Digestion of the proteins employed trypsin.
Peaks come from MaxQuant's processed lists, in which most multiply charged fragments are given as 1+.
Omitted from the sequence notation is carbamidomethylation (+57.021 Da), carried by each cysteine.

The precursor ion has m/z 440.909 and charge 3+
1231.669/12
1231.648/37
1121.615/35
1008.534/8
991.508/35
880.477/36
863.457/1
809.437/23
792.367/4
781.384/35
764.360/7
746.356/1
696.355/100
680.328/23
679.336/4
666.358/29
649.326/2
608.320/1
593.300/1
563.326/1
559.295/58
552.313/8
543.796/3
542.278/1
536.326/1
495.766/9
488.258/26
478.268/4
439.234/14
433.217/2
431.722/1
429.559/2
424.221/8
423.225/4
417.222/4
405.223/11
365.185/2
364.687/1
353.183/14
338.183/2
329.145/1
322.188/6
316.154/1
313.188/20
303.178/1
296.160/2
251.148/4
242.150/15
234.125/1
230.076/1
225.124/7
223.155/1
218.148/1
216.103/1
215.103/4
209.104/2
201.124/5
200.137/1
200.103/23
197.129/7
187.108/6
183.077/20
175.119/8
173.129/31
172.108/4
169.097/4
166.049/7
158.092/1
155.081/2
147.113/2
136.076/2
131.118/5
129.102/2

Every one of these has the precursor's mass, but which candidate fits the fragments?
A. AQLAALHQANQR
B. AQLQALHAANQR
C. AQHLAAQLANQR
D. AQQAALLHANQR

Answer: B
Number of matched b and y ions: 8 for A, 13 for B, 6 for C and 6 for D.

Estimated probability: 99%
Peak assignments:
- 158.092: y1-17
- 172.108: a2
- 175.119: y1
- 183.077: b2-17
- 200.103: b2
- 209.104: internal HA
- 223.155: internal LH-28
- 242.150: internal QL
- 251.148: internal LH
- 296.160: b3-17
- 303.178: y2
- 313.188: b3
- 322.188: internal ALH
- 405.223: y7^2+
- 417.222: y3
- 424.221: b4-17
- 488.258: y4
- 559.295: y5
- 696.355: y6
- 809.437: y7
- 863.457: y8-17
- 880.477: y8
- 991.508: y9-17
- 1008.534: y9
- 1121.615: y10